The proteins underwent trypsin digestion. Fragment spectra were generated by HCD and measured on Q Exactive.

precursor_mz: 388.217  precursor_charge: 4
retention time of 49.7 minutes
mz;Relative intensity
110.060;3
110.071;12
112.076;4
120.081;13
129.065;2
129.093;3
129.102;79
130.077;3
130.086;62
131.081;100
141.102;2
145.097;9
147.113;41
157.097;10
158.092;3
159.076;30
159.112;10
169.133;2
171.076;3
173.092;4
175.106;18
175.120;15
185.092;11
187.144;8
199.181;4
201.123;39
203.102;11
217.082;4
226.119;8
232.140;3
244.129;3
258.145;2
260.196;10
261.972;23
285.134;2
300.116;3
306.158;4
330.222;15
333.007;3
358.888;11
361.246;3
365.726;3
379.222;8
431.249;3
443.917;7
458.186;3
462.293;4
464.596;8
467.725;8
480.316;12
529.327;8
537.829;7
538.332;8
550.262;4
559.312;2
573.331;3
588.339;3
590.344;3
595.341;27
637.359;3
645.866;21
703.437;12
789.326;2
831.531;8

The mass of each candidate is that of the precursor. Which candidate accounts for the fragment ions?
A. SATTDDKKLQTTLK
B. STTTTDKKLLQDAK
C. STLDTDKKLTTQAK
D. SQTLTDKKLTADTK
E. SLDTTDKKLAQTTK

A fits best.

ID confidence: 99%
Fragment ions: [(147.113, "y1"), (260.196, "y2"), (361.246, "y3"), (462.293, "y4"), (590.344, "y5"), (703.437, "y6"), (831.531, "y7"), (480.316, "y8²⁺"), (537.829, "y9²⁺"), (358.888, "y9³⁺"), (595.341, "y10²⁺"), (645.866, "y11²⁺"), (464.596, "y12³⁺"), (159.076, "b2"), (129.102, "y1-H2O"), (130.086, "y1-NH3"), (573.331, "y5-NH3"), (637.359, "y11-NH3²⁺"), (458.186, "b5-H2O"), (131.081, "a2"), (145.097, "int AT-CO"), (173.092, "int AT"), (175.106, "int TT-CO"), (185.092, "int TT-H2O"), (203.102, "int TT"), (217.082, "int TD"), (244.129, "int DK"), (538.332, "y9²⁺ isotope")]